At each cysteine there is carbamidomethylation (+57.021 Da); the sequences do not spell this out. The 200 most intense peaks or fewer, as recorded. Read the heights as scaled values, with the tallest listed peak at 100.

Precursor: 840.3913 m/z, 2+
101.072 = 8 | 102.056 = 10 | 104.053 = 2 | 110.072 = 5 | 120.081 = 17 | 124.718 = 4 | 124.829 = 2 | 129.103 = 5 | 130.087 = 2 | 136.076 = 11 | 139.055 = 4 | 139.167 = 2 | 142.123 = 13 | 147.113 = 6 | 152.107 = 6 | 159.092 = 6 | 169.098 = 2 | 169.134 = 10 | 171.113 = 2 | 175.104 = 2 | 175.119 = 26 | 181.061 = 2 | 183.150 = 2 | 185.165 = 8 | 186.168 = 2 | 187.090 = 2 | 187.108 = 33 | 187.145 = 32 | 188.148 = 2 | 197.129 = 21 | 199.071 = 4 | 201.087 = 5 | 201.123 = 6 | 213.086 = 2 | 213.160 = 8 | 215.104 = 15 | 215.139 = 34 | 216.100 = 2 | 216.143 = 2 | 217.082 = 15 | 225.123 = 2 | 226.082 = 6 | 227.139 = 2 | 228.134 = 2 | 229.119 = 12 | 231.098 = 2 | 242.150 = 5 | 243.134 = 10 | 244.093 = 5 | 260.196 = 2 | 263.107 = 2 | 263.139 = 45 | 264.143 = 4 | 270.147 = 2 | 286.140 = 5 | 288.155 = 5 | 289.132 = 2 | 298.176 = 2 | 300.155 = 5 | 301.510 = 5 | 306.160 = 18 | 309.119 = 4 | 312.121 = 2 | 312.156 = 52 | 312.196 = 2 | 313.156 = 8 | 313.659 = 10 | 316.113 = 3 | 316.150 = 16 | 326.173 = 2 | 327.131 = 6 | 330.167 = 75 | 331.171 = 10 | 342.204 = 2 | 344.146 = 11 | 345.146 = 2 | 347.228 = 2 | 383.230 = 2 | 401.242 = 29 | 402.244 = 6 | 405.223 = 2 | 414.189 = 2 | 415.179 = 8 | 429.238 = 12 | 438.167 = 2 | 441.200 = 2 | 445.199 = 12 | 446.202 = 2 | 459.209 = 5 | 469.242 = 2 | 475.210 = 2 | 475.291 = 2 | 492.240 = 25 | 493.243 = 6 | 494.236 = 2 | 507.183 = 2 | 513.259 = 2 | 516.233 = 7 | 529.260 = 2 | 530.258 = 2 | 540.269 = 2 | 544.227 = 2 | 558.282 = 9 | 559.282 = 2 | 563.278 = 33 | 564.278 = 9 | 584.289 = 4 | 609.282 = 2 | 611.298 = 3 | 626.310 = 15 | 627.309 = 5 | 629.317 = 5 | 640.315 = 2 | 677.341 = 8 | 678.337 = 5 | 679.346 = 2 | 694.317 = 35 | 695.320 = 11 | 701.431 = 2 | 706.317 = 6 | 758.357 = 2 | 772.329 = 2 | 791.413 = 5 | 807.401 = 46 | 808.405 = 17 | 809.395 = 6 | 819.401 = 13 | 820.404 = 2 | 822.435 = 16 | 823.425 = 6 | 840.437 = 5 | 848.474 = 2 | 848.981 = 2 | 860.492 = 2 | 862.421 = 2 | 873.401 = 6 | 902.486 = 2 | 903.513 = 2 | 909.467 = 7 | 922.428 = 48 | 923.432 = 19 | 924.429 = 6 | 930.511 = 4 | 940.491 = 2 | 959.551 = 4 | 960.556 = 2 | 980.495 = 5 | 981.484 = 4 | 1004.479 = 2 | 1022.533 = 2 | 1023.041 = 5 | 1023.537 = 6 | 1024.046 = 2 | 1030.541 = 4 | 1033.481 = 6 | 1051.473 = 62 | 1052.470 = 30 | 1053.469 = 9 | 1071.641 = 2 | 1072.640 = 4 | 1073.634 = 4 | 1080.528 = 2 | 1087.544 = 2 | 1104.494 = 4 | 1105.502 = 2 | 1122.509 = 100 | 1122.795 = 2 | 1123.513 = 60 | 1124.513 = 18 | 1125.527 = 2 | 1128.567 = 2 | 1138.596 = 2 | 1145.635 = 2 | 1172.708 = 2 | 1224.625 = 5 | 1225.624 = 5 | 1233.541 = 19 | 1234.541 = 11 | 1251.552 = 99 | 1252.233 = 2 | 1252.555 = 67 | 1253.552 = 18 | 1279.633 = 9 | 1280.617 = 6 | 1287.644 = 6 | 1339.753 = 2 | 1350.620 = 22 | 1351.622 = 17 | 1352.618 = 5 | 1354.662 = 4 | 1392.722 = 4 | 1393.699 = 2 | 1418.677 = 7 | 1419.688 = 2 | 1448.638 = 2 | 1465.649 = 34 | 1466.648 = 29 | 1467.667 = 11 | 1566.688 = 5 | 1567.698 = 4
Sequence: LTDVEAEDLMAWMR, confident, 99%
Mods: none
Precursor error: -0.9 ppm
Share of listed intensity explained: 70%
Bond coverage: 13 of 13
Interpreted peaks: 175.12 y1, 306.16 y2, 492.24 y3, 563.28 y4, 694.32 y5, 807.40 y6, 922.43 y7, 1051.47 y8, 1122.51 y9, 1251.55 y10, 1350.62 y11, 1465.65 y12, 1566.69 y13, 215.14 b2, 330.17 b3, 429.24 b4, 558.28 b5, 629.32 b6, 758.36 b7, 289.13 y2-17, 475.21 y3-17, 1104.49 y9-18, 1233.54 y10-18, 197.13 b2-18, 312.16 b3-18, 540.27 b5-18, 187.15 a2, 401.24 a4, 187.11 internal DV-28, 199.07 internal TD-18, 201.09 internal EA, 201.12 internal VE-28, 215.10 internal DV, 217.08 internal TD, 229.12 internal VE, 300.16 internal VEA, 316.11 internal AED, 316.15 internal TDV, 344.15 internal DVE, 102.06 imm. E, 104.05 imm. M, 159.09 imm. W, 188.15 a2 iso1, 216.14 b2 iso1, 313.16 b3-18 iso1, 331.17 b3 iso1, 345.15 internal DVE iso1, 402.24 a4 iso1, 493.24 y3 iso1, 559.28 b5 iso1, 564.28 y4 iso1, 695.32 y5 iso1, 808.41 y6 iso1, 923.43 y7 iso1, 924.43 y7 iso2, 1052.47 y8 iso1, 1053.47 y8 iso2, 1105.50 y9-18 iso1, 1123.51 y9 iso1, 1124.51 y9 iso2, 1234.54 y10-18 iso1, 1252.56 y10 iso1, 1253.55 y10 iso2, 1351.62 y11 iso1, 1352.62 y11 iso2, 1466.65 y12 iso1, 1567.70 y13 iso1

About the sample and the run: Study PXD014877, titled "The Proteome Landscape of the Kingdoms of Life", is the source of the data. Recorded for this sample: organism: Gallus gallus; fraction: high-pH fraction 7. Proteins were proteolysed with trypsin. For these measurements the instrument was Q Exactive and fragmentation was done by HCD.